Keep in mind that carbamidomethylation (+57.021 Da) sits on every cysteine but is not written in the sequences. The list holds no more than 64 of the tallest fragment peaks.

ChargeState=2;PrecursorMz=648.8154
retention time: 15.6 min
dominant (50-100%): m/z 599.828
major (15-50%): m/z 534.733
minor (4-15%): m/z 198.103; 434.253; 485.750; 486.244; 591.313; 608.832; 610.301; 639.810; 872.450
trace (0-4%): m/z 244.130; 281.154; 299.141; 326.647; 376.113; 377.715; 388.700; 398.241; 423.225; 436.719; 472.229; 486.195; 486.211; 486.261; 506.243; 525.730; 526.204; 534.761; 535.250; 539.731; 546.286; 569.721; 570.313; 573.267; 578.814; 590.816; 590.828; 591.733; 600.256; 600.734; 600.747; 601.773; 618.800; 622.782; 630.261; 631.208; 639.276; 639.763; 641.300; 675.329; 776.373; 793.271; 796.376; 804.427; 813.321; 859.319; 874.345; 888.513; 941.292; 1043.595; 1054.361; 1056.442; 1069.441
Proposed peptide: GRLS(ph)KEEIER - good, 90%
Bond coverage: 2 of 9
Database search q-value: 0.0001
Measured neutral mass: 1295.616 Da
Order not shown by the fragments: G1-K5, E7-R10
Peak annotations: 436.719 y7-H3PO4++ | 546.286 y4+ | 599.828 p-H3PO4++ | 639.810 p-H2O++ | 675.329 y5+ | 872.450 y7-H3PO4+

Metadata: Species sampled: Homo sapiens. Digestion was done with trypsin. Note that the instrument was autoflex.